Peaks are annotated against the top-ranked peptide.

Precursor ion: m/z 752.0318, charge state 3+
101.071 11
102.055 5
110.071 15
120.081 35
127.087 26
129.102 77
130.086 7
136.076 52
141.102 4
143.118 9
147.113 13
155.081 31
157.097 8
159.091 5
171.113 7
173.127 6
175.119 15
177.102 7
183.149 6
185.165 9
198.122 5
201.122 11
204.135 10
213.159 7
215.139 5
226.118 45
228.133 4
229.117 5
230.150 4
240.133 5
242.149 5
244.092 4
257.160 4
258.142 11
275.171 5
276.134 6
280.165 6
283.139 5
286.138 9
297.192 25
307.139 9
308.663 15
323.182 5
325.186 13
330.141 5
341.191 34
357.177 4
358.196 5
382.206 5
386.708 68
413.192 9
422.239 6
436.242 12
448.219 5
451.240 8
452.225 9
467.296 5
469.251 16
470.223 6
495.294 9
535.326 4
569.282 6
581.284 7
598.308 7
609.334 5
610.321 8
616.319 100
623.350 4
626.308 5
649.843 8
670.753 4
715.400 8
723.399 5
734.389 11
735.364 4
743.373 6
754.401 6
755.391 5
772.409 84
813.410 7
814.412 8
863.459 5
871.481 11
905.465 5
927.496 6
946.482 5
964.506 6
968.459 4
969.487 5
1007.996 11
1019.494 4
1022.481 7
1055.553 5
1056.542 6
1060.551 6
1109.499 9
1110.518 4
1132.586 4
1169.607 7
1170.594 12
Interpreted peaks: 147.113 (y1 +K), 204.135 (y2 +G), 341.191 (y3 +H), 469.251 (y4 +Q), 616.319 (y5 +F), 308.663 (y5^2), 715.400 (y6 +V), 358.196 (y6^2), 772.409 (y7 +G), 386.708 (y7^2), 871.481 (y8 +V), 436.242 (y8^2), 1022.481 (y9 +C[Trioxidation]), 1109.499 (y10 +S), 155.081 (b2 +GP), 226.118 (b3 +A), 325.186 (b4 +V), 382.206 (b5 +G), 495.294 (b6 +I), 610.321 (b7 +D), 723.399 (b8 +L), 129.102 (y1-18), 130.086 (y1-17), 323.182 (y3-18), 451.240 (y4-18), 452.225 (y4-17), 755.391 (y7-17), 863.459 (b10-18), 964.506 (b11-18), 127.087 (a2), 198.122 (a3), 297.192 (a4), 467.296 (a6), 143.118 (int(AV-28)), 157.097 (int(VG)), 171.113 (int(AV)), 201.122 (int(ID-28)), 228.133 (int(AVG)), 229.117 (int(ID)), 276.134 (int(FQ)), 286.138 (int(GID)), 413.192 (int(FQH)), 101.071 (immonium Q), 110.071 (immonium H), 120.081 (immonium F), 136.076 (immonium Y)
Interpretation: GPAVGIDLGTTYSC[Trioxidation]VGVFQHGK, very likely, 90%
PTMs: trioxidation on C14; Theoretical neutral mass: 2253.0736 Da; Error: -0.0 ppm; Explained intensity: 73%; Protein: Heat shock cognate 71 kDa protein (Hspa8, P63017); Precursor neutral mass: 2253.074 Da; Residues the ladder does not order: G1-P2, G9-Y12

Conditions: This sample is of Mus musculus origin. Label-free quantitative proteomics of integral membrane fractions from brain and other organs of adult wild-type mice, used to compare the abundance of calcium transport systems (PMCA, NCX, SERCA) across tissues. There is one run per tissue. Proteolysis was carried out with trypsin.